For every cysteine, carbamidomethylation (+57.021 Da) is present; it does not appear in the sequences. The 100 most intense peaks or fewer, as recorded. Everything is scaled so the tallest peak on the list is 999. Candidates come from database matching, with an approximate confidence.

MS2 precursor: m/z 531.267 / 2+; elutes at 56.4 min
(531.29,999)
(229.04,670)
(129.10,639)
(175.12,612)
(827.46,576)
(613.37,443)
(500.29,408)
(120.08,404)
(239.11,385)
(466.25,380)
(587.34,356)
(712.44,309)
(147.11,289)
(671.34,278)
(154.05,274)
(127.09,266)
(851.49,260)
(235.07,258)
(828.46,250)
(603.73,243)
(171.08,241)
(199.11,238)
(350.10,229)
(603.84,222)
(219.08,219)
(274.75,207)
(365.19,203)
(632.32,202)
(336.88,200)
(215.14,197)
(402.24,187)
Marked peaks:
175.12 → y1
827.46 → y7
613.37 → y5
500.29 → y4
712.44 → y6
235.07 → b2
828.46 → y7 isotope
171.08 → b2-CH4SO
350.10 → b3
Possible identities:
1) SM[Oxidation]DVLPLDR (near certain)
Modifications: oxidation on M2
Elemental formula: C44H76N12O16S
Calculated mass: 1060.5223 Da
Matched intensity: 31%
Protein: Receptor-type tyrosine-protein phosphatase T (PTPRT, O14522)
Organism: Homo sapiens
Observed mass: 1060.519 Da

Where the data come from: organism=Homo sapiens. Protease: trypsin. The spectra come from Orbitrap Eclipse, and fragmentation was by HCD.